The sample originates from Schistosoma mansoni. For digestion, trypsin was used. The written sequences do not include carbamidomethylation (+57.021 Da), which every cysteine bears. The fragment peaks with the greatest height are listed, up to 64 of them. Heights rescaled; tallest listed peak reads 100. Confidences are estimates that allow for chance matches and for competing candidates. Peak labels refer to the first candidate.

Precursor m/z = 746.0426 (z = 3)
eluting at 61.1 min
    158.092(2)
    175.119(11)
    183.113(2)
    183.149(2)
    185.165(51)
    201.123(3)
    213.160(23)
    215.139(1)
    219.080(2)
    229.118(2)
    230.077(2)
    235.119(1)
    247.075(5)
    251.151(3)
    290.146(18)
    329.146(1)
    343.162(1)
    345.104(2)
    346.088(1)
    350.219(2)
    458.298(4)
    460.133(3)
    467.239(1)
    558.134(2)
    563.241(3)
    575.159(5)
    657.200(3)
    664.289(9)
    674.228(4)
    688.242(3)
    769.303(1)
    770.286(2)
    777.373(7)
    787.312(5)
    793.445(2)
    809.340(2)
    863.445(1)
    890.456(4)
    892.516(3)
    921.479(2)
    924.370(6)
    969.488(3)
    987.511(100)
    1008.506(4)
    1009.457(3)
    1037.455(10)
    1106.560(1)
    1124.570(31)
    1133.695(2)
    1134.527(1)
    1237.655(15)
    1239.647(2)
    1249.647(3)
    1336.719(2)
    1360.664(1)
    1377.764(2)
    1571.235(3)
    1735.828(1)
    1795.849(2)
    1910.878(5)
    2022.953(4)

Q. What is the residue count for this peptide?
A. Number of residues: 20.

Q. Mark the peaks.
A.
y9: 987.511
a2: 185.165
y10: 1124.570
b2: 213.160
y2: 290.146
y11: 1237.655
y1: 175.119
y6: 664.289
y7: 777.373
y17: 1910.878
y8: 890.456
int(ID-CO): 201.123
int(LH): 251.151
int(DDDN): 460.133
y5: 563.241
int(DN): 230.077
int(ID): 229.118
int(DDN): 345.104
y12: 1336.719
y16: 1795.849
int(VLH): 350.219
y1-NH3: 158.092
y10-H2O: 1106.560
int(LT): 215.139
int(NDV): 329.146
int(DDD): 346.088
int(HP): 235.119

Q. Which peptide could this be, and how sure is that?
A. LVIDDDNDVLHPLLTGTDDR, 0.99
Likely also present: MDATVNEVEDLKVTSFPTLK [z=3] - b2 247.075, y4 458.298, y7 793.445, y8 892.516, y10 1133.695, y12 1377.764